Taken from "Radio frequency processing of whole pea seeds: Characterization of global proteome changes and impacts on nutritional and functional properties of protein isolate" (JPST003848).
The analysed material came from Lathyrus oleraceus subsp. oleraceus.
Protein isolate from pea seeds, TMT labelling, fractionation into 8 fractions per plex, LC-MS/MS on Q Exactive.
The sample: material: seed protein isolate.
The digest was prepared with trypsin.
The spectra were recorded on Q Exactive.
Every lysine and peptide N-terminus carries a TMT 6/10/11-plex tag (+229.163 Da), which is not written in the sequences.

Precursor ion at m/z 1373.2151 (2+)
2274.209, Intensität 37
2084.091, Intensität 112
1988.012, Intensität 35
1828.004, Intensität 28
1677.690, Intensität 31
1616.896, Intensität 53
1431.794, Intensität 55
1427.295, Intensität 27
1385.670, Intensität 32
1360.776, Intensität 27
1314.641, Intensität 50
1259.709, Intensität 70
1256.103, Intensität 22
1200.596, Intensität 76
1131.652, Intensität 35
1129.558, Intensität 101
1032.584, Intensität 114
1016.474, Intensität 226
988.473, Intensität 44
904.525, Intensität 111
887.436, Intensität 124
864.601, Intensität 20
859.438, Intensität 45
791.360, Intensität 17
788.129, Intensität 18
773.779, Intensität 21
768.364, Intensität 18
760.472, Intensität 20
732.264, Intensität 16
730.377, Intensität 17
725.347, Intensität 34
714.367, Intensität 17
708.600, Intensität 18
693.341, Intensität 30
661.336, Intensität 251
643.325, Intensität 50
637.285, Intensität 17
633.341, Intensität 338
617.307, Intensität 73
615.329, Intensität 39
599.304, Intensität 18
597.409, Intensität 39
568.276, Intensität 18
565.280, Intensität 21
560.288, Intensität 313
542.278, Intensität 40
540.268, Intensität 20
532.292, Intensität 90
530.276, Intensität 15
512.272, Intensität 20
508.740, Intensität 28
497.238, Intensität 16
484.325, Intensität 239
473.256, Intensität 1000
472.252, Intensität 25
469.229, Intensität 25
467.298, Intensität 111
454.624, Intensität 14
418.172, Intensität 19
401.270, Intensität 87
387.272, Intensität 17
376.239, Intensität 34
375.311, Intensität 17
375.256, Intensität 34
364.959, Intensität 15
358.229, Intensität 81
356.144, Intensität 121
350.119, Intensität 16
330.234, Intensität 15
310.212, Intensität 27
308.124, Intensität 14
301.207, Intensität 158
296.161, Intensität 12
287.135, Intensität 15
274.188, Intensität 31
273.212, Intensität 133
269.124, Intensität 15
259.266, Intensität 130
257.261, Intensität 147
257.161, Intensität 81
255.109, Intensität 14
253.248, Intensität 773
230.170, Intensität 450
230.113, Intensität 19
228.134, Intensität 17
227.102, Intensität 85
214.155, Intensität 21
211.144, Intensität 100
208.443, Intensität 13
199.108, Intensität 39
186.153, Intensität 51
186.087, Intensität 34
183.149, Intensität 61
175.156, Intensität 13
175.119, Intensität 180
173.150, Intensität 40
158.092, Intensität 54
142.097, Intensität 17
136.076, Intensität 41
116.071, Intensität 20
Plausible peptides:
* AGDSTPEELANATQVQGSYLPIVR (99%)
Modifications: only the fixed ones | Theoretical neutral mass: 2744.4184 Da | Intensity explained: 69% | Bonds covered: 21 of 23 | Residues the ladder does not order: P6-E7, G17-S18
Explained peaks: 473.256: b3, 230.170: tag ion, 633.341: a5, 560.288: b4, 661.336: b5, 484.325: y4, 1016.474: b8, 175.119: y1, 301.207: b1, 273.212: a1, 887.436: b7, 356.144: internal PEE, 1032.584: y9, 904.525: y8, 467.298: y4-NH3, 1129.558: b9, 211.144: internal LP, 532.292: a4, 227.102: internal PE, 257.161: y2-NH3, 358.229: b2, 1200.596: b10, 1259.709: y11, 183.149: internal LP-CO, 1431.794: y13, 158.092: y1-NH3, 643.325: b5-H2O, 1314.641: b11, 859.438: a7, 988.473: a8, 136.076: Imm-Y, 542.278: b4-H2O, 199.108: internal TP, 597.409: y5, 1131.652: y10, 186.087: internal AN, 1385.670: b12, 274.188: y2, 310.212: internal PIV, 469.229: internal PEEL, 540.268: internal PEELA, 760.472: y6, 230.113: internal TQ, 387.272: y3, 228.134: internal QV, 269.124: internal NAT-H2O, 330.234: a2, 287.135: internal NAT, 308.124: internal GSY